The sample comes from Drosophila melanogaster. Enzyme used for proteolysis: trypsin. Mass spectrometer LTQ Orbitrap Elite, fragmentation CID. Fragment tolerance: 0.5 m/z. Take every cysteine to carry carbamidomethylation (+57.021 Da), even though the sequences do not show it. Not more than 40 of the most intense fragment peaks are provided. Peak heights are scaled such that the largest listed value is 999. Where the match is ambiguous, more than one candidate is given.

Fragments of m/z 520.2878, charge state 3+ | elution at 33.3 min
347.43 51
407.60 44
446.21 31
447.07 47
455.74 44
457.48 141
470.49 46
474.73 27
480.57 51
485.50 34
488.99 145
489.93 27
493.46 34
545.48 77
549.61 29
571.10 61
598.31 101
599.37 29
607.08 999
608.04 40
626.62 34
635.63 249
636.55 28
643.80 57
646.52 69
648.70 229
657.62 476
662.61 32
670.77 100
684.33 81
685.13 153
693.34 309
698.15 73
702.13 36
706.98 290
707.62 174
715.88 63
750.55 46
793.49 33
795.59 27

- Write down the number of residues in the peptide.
  14 residues.

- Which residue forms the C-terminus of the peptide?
  Lysine [K].

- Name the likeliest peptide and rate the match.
  RLAETVSRPSDTVK (firm, 99%)

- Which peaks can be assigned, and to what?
  347.43,y3 +TVK
646.52,y6 +PSD
545.48,y10++
702.13,y13++ +LAE
470.49,b4
670.77,b6 +TV
457.48,b8++ +SR
607.08,b11++ +PSD
657.62,b12++ +T
706.98,b13++ +V
648.70,b12-H2O++